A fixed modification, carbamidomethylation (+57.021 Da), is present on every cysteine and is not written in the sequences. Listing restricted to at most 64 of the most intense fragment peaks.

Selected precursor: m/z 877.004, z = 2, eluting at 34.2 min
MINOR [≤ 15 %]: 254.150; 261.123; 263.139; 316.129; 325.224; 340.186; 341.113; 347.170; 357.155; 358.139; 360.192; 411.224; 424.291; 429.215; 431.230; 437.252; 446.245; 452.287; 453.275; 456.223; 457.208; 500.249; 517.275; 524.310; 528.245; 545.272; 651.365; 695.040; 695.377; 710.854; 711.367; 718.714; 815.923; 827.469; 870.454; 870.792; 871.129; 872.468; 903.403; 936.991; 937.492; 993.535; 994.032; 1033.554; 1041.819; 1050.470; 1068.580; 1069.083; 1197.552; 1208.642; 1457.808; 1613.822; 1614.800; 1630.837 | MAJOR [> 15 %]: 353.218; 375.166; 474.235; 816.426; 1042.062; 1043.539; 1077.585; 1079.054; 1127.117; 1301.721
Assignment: VPVGVPGELYIGGVGLAR
Match confidence: 0.30
Interpreted peaks: {"325.22": "a4+", "353.22": "b4+", "424.29": "a5+", "452.29": "b5+", "651.37": "y13++", "827.47": "y17++", "993.54": "b10-H2O+", "1301.72": "y13+", "1457.81": "y15+"}

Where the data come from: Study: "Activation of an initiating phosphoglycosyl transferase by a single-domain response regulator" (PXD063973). Taxonomy: Myxococcus xanthus DK 1622. Experimental condition: strain: DK1622 background; material: cells. enzyme=trypsin. Fragment spectra were generated by HCD and measured on Orbitrap Exploris 480.